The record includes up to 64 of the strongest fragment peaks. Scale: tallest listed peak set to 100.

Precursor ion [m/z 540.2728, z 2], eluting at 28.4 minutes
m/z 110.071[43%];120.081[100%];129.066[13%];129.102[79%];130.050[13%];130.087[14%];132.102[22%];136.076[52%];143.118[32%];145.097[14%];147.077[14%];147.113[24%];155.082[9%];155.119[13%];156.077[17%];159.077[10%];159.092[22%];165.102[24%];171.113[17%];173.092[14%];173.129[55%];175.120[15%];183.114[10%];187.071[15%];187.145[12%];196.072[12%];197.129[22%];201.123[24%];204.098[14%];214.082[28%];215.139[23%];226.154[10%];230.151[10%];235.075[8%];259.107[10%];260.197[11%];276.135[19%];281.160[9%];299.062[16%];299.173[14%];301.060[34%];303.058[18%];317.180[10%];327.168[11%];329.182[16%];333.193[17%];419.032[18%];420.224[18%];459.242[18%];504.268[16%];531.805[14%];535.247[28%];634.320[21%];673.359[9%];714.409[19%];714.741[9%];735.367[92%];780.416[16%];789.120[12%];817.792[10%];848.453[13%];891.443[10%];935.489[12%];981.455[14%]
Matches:
* GSSITVDSWK - very strong, 99%
Mods: none; Molecular formula: C47H74N12O17; Theoretical neutral mass: 1078.5295 Da; Precursor mass error: +1.4 ppm; Backbone bonds with an ion: 8 of 9; Order not shown by the fragments: G1-S2
Peak annotations:
147.11 y1
333.19 y2
420.22 y3
535.25 y4
634.32 y5
735.37 y6
848.45 y7
935.49 y8
129.10 y1-H2O
130.09 y1-NH3
459.24 y8-H2O++
214.08 b3-H2O
327.17 b4-H2O
204.10 a3
159.09 immonium W

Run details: Digestion protease: trypsin. Recorded with HCD fragmentation (instrument: Q Exactive).